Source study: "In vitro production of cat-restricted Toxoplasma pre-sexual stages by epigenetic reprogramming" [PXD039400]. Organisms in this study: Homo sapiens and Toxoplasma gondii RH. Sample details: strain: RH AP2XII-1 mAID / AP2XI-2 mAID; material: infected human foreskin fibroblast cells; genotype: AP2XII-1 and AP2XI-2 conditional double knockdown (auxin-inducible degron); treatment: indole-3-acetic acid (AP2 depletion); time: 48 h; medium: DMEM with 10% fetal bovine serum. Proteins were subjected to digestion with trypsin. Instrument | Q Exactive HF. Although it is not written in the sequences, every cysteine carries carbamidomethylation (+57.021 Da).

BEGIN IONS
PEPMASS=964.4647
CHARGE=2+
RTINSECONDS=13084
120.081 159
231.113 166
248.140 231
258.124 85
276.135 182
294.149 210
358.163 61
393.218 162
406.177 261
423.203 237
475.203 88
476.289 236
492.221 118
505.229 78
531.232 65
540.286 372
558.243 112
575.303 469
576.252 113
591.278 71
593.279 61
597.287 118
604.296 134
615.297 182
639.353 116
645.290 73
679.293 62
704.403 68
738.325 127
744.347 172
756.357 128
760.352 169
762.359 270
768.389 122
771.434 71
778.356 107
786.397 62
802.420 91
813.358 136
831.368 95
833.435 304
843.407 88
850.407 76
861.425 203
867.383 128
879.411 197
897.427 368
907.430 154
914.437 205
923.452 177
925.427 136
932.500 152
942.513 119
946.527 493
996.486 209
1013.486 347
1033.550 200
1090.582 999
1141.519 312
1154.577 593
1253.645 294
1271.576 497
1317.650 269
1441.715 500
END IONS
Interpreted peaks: 294.149 (y2 +M[Oxidation]K) | 393.218 (y3 +V) | 540.286 (y4 +F) | 639.353 (y5 +V) | 1154.577 (y10) | 1317.650 (y11 +Y) | 276.135 (b2 +QF) | 423.203 (b3 +F) | 831.368 (b7) | 476.289 (y4-CH4SO) | 704.403 (y6-CH4SO) | 1090.582 (y10-CH4SO) | 1253.645 (y11-CH4SO) | 1441.715 (y13-CH4SO) | 258.124 (b2-H2O) | 406.177 (b3-NH3) | 492.221 (b4-H2O) | 813.358 (b7-H2O) | 248.140 (a2) | 358.163 (VEE internal) | 505.229 (EEVF internal) | 120.081 (immonium F)
Best hit: QFFSTYGTVEEVFVM[Oxidation]K, 0.99
Mods: oxidation on M15
Intensity explained: 42%
Bonds covered: 9 of 15
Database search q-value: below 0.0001
Source protein: CELF family protein, putative (BN1205_059020, A0A0F7UNU4)
Measured neutral mass: 1926.915 Da
Order taken from the database: Q1-F2, S4-T5, T8-E11, M15-K16